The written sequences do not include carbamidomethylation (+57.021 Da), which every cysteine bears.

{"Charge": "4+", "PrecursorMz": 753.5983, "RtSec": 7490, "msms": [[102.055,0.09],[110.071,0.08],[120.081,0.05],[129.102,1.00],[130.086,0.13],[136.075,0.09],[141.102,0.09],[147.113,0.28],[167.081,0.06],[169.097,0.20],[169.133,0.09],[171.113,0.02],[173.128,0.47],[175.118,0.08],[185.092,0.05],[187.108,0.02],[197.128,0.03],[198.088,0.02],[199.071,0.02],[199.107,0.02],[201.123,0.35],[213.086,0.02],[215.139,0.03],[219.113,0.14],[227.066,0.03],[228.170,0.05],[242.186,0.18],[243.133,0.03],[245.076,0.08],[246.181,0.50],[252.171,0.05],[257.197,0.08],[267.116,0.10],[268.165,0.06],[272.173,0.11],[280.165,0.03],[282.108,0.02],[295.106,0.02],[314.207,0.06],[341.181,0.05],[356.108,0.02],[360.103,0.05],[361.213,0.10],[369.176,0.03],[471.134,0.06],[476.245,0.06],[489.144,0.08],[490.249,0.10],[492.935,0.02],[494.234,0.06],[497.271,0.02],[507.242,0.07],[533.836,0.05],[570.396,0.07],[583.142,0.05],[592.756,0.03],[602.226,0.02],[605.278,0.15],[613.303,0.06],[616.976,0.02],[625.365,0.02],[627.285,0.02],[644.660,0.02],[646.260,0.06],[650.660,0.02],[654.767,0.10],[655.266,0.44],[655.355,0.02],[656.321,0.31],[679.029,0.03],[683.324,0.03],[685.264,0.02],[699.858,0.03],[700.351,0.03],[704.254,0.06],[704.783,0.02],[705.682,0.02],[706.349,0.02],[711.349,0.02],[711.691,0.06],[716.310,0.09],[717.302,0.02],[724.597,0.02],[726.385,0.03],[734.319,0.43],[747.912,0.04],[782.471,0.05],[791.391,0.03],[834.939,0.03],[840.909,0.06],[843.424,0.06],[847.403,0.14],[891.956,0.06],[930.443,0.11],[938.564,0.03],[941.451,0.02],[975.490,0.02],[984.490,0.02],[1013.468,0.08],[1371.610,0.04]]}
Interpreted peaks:
  147.11 y1
  246.18 y2
  490.25 y4
  605.28 y5
  734.32 y6
  847.40 y7
  201.12 b2
  314.21 b3
  570.40 b5
  782.47 b7
  938.56 b9
  533.84 b10^2
  129.10 y1-18
  130.09 y1-17
  228.17 y2-18
  716.31 y6-18
  930.44 y8-98
  747.91 b14-98^2
  834.94 b16-98^2
  891.96 b17-98^2
  173.13 a2
  341.18 int. KPD
  360.10 int. DED
  369.18 int. PDGV
  489.14 int. EDED
  497.27 int. PDGVK
  102.06 immonium E
Top candidate: SLLKKPDGVKES[Phospho]TESSNTT[Phospho]IEDEDVK picked at isotope +2
Confidence: very low
Other contenders: SLLKKPDGVKES[Phospho]TESSNT[Phospho]TIEDEDVK picked at isotope +2 (very low); SLLKKPDGVKEST[Phospho]ESSNTT[Phospho]IEDEDVK picked at isotope +2 (very low); SLLKKPDGVKEST[Phospho]ESSNT[Phospho]TIEDEDVK picked at isotope +2 (very low)
Same sequence; the site is what is uncertain.

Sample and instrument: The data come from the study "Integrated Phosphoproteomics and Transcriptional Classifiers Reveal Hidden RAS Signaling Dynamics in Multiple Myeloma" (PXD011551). The material is from Homo sapiens. Conditions of this sample: health: multiple myeloma; strain: AMO-1; extract: phosphopeptide enrichment (Fe3+-IMAC). Proteins were subjected to digestion with trypsin. The mass spectrometer used was Q Exactive Plus, with HCD as the fragmentation method.